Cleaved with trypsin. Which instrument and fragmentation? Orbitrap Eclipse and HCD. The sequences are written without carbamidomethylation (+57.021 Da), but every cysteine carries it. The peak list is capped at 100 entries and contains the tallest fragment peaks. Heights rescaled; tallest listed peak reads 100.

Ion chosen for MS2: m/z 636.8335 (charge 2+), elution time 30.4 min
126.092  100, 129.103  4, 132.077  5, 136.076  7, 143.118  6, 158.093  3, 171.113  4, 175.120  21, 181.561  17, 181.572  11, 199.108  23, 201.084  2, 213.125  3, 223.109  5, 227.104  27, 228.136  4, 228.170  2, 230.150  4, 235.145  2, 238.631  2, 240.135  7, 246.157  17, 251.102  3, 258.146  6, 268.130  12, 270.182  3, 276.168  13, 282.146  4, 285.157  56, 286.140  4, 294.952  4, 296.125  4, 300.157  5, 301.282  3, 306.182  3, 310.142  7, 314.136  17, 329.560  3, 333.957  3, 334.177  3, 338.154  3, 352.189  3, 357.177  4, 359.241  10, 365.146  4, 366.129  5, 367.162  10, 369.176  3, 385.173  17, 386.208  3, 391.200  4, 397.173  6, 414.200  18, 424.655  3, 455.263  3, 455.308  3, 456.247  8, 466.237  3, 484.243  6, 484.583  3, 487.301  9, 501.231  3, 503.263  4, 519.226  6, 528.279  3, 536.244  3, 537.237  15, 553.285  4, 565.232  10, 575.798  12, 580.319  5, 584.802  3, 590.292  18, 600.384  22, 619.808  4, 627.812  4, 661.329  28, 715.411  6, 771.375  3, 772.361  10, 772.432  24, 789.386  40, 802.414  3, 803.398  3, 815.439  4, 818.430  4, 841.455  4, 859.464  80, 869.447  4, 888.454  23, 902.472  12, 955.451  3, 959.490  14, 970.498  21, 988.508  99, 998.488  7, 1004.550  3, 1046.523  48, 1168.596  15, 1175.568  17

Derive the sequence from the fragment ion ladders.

The precursor m/z of 636.8335 at charge 2+ translates to a neutral mass of 1271.652 Da.

Starting from water plus a proton (19.018), the y series reads from the C-terminus:
y1 175.120: +156.102 = R
y2 246.157: +71.037 = A
y3 359.241: +113.084 = L/I
y4 487.301: +128.060 = Q
y5 600.384: +113.083 = L/I
y6 715.411: +115.027 = D
y7 772.432: +57.021 = G
y8 859.464: +87.032 = S
y9 988.508: +129.044 = E
From the final y ion to the full peptide (MH+): 284.15 = perhaps Q + R (order unknown)

b series from the N-terminal end, starting value H+ (1.007):
b2 285.157: +284.150 = perhaps Q + R (order unknown)
b3 414.200: +129.043 = E
b4 501.231: +87.031 = S

Partial sequence: {284.150}ESGDLQLAR. Each L may be isoleucine.

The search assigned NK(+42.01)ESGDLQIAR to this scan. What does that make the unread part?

- NK(+42.01): calculated 284.148, observed 284.150
The whole peptide comes to 1271.647 Da, against 1271.652 measured.

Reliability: 99%
Ion assignments:
* 126.092 = K(ac)-17 immonium
* 143.118 = K(ac) immonium
* 158.093 = y1-17
* 175.120 = y1
* 246.157 = y2
* 268.130 = b2-17
* 285.157 = b2
* 286.140 = GDL internal
* 357.177 = DLQ internal
* 359.241 = y3
* 385.173 = b7-17^2
* 386.208 = a3
* 397.173 = b3-17
* 414.200 = b3
* 487.301 = y4
* 501.231 = b4
* 600.384 = y5
* 715.411 = y6
* 772.432 = y7
* 841.455 = y8-18
* 859.464 = y8
* 970.498 = y9-18
* 988.508 = y9